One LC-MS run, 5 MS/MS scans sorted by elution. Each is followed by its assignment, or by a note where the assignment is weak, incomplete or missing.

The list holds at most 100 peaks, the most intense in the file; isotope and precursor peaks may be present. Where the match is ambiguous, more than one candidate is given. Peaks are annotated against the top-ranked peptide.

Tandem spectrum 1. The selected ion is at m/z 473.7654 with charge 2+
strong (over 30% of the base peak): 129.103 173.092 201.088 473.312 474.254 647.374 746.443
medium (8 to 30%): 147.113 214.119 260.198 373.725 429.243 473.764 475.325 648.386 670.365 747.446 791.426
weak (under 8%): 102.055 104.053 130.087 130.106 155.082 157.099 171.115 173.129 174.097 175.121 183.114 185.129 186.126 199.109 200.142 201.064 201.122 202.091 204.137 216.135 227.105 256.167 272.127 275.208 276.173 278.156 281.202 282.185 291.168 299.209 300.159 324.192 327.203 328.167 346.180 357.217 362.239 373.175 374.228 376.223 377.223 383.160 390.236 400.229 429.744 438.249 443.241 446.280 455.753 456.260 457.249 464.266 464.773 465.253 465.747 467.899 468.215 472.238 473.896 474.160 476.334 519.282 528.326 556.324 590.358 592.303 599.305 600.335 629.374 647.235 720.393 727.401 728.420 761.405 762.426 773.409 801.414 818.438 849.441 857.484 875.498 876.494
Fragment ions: 147.113 = y1, 275.208 = y2, 362.239 = y3, 590.358 = y5, 647.374 = y6, 324.192 = y6^2, 746.443 = y7, 373.725 = y7^2, 875.498 = y8, 438.249 = y8^2, 201.088 = b2, 300.159 = b3, 129.103 = y1-H2O, 130.087 = y1-NH3, 629.374 = y6-H2O, 728.420 = y7-H2O, 857.484 = y8-H2O, 429.243 = y8-H2O^2, 173.092 = a2, 465.253 = precursor-NH3^2, 473.764 = precursor^2, 157.099 = int. VG, 216.135 = int. SK, 272.127 = int. VGD, 373.175 = int. GDIS, 102.055 = Imm-E, 130.106 = y1-H2O isotope, 174.097 = a2 isotope, 202.091 = b2 isotope, 374.228 = y7^2 isotope, 429.744 = y8-H2O^2 isotope, 747.446 = y7 isotope, 876.494 = y8 isotope
Shortlist:
#1 AEVGDISKK (prob. 0.95)
Molecular formula: C40H71N11O15; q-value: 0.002; Taxon: Methanococcus maripaludis; Measured neutral mass: 945.516 Da

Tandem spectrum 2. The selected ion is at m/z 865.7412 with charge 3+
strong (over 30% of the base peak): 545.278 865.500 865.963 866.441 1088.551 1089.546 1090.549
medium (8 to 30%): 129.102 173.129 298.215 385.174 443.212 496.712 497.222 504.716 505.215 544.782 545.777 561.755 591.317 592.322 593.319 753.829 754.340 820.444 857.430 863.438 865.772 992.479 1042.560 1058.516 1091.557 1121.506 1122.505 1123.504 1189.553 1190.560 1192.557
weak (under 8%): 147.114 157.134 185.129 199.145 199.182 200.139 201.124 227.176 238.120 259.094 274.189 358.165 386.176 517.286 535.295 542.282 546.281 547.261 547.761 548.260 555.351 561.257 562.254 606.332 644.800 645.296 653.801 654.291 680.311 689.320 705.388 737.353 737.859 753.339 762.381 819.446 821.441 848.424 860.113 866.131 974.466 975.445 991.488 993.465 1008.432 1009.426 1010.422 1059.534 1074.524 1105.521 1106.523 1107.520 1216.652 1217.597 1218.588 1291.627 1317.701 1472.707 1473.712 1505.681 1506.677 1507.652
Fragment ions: none
Shortlist: no confident match
Measured neutral mass: 2594.202 Da
A peptide near this m/z would explain some peaks: TVEM(+15.99)HHEQLPSAEPGDNIGFNVR, 3+, precursor 865.08. Ions: 201.124 = b2, 274.189 = y2, 535.295 = y4, 592.322 = y5, 819.446 = y7, 1088.551 = y10, 1121.506 = b9, 1217.597 = y11, 1472.707 = y14

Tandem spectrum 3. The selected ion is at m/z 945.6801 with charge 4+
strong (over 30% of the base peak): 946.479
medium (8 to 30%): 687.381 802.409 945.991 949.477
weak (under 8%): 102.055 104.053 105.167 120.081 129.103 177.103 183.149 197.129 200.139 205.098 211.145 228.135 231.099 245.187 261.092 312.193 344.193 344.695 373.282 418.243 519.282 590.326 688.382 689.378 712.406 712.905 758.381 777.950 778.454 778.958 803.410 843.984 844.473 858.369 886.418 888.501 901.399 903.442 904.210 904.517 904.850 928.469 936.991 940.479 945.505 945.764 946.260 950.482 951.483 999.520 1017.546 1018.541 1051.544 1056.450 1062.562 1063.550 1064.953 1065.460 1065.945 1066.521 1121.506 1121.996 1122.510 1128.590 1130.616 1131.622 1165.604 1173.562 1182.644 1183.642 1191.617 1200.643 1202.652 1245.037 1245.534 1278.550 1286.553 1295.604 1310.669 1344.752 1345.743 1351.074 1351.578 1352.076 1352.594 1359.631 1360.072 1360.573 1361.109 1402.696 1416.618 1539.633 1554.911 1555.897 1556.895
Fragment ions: none
Shortlist: no confident match
Measured neutral mass: 3778.691 Da

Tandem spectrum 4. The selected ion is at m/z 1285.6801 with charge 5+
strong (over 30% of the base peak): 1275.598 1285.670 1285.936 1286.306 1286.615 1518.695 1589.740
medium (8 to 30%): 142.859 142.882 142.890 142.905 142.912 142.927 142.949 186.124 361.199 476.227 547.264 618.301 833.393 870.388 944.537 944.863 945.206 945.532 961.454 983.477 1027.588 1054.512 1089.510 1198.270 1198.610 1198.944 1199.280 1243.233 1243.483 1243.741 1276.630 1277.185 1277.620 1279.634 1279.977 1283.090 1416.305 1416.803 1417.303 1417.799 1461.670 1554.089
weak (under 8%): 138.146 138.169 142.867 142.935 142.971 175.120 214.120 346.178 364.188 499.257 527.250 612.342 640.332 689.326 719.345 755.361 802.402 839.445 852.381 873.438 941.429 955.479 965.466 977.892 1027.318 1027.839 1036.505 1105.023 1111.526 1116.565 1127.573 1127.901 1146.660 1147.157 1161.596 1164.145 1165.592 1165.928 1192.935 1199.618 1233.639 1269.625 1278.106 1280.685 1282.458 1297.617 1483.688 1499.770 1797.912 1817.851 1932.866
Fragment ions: none
Shortlist: not identified
Measured neutral mass: 6423.364 Da

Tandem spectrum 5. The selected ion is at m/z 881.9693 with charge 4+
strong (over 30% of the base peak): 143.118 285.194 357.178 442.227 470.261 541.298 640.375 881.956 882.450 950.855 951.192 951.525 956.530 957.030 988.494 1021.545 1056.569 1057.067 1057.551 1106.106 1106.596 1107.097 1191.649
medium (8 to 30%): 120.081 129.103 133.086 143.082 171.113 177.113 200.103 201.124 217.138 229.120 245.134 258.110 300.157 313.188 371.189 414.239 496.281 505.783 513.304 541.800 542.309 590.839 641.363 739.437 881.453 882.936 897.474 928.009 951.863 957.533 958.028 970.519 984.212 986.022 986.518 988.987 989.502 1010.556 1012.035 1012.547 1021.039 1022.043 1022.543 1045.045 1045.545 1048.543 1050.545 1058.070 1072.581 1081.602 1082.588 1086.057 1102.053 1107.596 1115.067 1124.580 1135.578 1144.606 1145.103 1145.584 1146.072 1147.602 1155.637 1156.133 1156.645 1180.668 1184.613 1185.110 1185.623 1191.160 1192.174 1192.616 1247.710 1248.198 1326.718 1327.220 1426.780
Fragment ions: none
Shortlist: unidentified
Measured neutral mass: 3523.848 Da

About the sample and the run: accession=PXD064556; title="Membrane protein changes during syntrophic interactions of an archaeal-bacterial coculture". Species listed for the study: Nitratidesulfovibrio vulgaris str. Hildenborough and Methanococcus maripaludis S2. The proteins underwent trypsin digestion. The fragmentation method was HCD, and the measurements were made on Orbitrap Exploris 480.